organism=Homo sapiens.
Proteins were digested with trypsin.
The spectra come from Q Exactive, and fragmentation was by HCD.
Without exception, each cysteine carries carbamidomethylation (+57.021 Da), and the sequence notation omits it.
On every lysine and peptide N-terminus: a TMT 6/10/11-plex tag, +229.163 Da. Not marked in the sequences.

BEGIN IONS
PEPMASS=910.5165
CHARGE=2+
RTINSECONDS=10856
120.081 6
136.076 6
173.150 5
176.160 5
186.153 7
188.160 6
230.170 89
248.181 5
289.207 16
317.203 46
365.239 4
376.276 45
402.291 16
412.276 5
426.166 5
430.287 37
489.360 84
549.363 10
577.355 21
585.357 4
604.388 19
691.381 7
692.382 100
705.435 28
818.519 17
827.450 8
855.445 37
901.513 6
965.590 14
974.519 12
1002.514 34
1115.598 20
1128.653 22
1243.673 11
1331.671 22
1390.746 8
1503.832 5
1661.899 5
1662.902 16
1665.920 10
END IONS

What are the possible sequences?
1. SLFDYFLTDLK - 99%

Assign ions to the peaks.
y1: 376.28
y2: 489.36
y3: 604.39
y4: 705.44
y5: 818.52
y6: 965.59
y7: 1128.65
y8: 1243.67
y9: 1390.75
y10: 1503.83
b1: 317.20
b2: 430.29
b3: 577.36
b4: 692.38
b5: 855.45
b6: 1002.51
b7: 1115.60
b9: 1331.67
b2-H2O: 412.28
a1: 289.21
a2: 402.29
a3: 549.36
a5: 827.45
a6: 974.52
parent-H2O^2: 901.51
int. FDY: 426.17
immonium F: 120.08
immonium Y: 136.08
intact tag: 230.17

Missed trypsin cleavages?
It has none.